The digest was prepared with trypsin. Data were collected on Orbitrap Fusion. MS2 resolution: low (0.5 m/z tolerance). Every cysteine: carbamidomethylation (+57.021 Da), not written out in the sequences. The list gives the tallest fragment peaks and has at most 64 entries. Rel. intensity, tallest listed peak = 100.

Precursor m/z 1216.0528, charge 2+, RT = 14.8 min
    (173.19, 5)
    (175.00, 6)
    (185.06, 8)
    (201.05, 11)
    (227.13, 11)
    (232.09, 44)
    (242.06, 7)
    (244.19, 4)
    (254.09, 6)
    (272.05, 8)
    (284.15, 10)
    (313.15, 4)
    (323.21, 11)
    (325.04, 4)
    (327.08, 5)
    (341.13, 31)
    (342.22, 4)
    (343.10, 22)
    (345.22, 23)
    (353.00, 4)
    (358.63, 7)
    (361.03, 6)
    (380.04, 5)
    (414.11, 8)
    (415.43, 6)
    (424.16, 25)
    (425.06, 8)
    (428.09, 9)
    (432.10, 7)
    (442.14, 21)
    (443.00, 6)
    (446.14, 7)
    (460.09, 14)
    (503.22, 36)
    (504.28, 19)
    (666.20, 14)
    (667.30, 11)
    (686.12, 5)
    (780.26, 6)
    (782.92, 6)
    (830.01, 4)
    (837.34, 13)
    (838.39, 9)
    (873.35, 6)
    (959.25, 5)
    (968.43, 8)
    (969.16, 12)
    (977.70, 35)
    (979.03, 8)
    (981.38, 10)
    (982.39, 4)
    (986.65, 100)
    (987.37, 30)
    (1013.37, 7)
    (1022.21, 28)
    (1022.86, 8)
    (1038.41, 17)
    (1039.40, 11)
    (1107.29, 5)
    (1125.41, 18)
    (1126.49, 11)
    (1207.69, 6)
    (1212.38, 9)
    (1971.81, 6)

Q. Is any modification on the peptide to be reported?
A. Modifications to report: none.

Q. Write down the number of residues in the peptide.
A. Length: 26 residues.

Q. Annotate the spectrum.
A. y21++ at 986.65, y2 at 232.09, y5 at 503.22, y21-H2O++ at 977.70, y22++ at 1022.21, y3 at 345.22, b5-H2O at 442.14, y12 at 1125.41, y11 at 1038.41, y6 at 666.20, b5 at 460.09, y8 at 837.34, y11 iso1 at 1039.40, y12 iso1 at 1126.49, b2 at 201.05, y10 at 981.38, b3-H2O at 284.15, y13 at 1212.38, y8 iso1 at 838.39, a5 at 432.10, b11-H2O at 1013.37, y4 at 446.14, b5-H2O iso1 at 443.00, y1 at 175.00, y21 at 1971.81, a4 at 361.03, y19++ at 873.35, y7 at 780.26, a2 at 173.19, y3-H2O at 327.08, b7 at 686.12, y10 iso1 at 982.39

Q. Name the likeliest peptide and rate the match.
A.
  VTTSAPENSGSSTSSGGSGNYGTIGR (prob. 0.99)

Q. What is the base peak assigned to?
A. That peak, m/z 986.65, is y21++: the last 21 residues (PENSGSSTSSGGSGNYGTIGR), charge 2+.

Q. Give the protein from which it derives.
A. Protein enabled (ena, Q8T4F7, Drosophila melanogaster), residues 806 to 831.